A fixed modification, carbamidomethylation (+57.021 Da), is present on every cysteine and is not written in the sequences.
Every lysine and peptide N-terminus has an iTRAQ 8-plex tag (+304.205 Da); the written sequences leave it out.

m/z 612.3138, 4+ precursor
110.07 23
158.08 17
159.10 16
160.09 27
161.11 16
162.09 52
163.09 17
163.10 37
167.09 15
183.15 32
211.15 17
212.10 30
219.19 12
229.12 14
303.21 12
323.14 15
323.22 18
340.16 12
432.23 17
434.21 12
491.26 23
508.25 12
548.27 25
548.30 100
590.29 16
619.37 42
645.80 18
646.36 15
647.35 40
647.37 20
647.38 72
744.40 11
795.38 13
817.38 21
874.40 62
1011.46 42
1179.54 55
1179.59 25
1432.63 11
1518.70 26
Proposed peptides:
* EGGVPLAPNQPAHGAQADQER - 0.90
Formula: C96[13C]7H164N33[15N]O35 | Theoretical neutral mass: 2445.2304 Da | Precursor mass error: -1.7 ppm | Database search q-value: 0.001 | Taxon: Felis catus | Order taken from the database: E1-G3, P5-L6, P8-Q10, P11-A12, A15-R21
Fragment assignments:
110.07  H immonium
548.30  b3
590.29  y11++
619.37  a4
645.80  y12-NH3++
647.37  b4
795.38  y15++
817.38  y7
874.40  y8
1011.46  y9
1179.54  y11
1518.70  y14

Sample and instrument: Source species: Felis catus. The sample: time: 7 days post-infection. The protease here was trypsin. Instrument for these spectra: TripleTOF 5600.